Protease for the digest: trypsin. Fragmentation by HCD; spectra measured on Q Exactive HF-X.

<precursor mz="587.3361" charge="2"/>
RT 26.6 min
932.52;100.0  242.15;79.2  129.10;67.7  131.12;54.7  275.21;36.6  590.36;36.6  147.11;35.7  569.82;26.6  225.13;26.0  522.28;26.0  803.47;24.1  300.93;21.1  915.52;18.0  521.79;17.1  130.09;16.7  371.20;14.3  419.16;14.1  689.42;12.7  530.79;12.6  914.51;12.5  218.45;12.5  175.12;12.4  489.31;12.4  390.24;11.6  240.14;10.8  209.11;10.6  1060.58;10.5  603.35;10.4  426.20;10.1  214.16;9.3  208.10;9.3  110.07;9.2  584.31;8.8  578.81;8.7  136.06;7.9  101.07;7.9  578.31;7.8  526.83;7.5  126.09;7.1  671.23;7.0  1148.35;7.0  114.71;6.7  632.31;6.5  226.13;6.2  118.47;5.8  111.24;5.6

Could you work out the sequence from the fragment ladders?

The 2+ precursor at m/z 587.3361 corresponds to a neutral mass of 1172.658 Da.

y ladder, starting at 19.018 for water plus a proton, read from the C-terminus:
y1 147.11: +128.09 = K
y2 275.21: +128.10 = K
y3 390.24: +115.03 = D
y4 489.31: +99.07 = V
y5 590.36: +101.05 = T
y6 689.42: +99.06 = V
y7 803.47: +114.05 = N
y8 932.52: +129.05 = E
y9 1060.58: +128.06 = Q
From the last y ion to the whole peptide (MH+): 113.08 = L/I

b ladder as read from the N-terminus, with a proton (1.007) as the base:
b2 242.15: +241.14 = a gap, perhaps L/I + Q
b3 371.20: +129.05 = E
b5 584.31: +213.11 = a gap, perhaps G + R, or N + V

The peptide that matches is LQENVTVDKK, with a calculated mass of 1172.640 Da. The mass differences alone cannot distinguish L from I.

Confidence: almost certain
Peak annotations: 101.07 is Imm-Q, 129.10 is y1-H2O, 130.09 is y1-NH3, 147.11 is y1, 214.16 is a2, 225.13 is b2-NH3, 242.15 is b2, 275.21 is y2, 371.20 is b3, 390.24 is y3, 489.31 is y4, 521.79 is y9-H2O^2, 522.28 is y9-NH3^2, 530.79 is y9^2, 584.31 is b5, 590.36 is y5, 689.42 is y6, 803.47 is y7, 914.51 is y8-H2O, 932.52 is y8, 1060.58 is y9